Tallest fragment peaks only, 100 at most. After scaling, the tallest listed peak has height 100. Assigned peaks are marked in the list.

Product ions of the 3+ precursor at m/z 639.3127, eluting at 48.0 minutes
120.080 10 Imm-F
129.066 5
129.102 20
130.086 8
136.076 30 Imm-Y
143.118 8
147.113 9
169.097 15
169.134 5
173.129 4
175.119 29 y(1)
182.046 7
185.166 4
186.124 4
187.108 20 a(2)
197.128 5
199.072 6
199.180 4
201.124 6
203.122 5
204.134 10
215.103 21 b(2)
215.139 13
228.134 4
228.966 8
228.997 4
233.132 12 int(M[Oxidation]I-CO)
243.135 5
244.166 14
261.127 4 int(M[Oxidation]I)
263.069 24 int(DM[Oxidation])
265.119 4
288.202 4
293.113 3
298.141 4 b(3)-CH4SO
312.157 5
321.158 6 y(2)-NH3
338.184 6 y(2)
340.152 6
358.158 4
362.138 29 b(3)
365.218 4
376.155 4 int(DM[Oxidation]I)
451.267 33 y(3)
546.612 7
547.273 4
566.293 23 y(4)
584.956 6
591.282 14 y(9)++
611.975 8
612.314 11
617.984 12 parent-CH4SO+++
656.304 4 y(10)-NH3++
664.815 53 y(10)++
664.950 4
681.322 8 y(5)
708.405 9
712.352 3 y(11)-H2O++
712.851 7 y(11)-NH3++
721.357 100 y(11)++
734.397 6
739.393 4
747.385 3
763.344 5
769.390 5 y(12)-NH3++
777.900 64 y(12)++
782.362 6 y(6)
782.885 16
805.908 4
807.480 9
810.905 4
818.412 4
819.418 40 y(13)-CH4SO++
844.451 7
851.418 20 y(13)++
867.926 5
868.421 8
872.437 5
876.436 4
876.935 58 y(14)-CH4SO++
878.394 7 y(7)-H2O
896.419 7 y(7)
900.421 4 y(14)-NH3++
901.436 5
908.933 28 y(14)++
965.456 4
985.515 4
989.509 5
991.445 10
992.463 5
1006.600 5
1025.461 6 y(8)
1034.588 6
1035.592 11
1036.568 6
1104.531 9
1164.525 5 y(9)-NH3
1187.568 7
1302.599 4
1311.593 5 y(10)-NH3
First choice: VDM[Oxidation]IIFRENTDDLYR, probability 0.99
Modifications: oxidation on M3 | Molecular formula: C83H130N22O28S | Calculated monoisotopic mass: 1914.9146 Da | Bond coverage: 14 of 14 | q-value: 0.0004 | Order not fixed by the main ion series: none

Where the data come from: Experimental condition: organism: Metallosphaera javensis and Candidatus Micrarchaeota ARM-1; material: whole cells; treatment: co-culture with symbiont ARM-1. The proteins were cleaved with trypsin. Measured on Orbitrap Exploris 480 (HCD).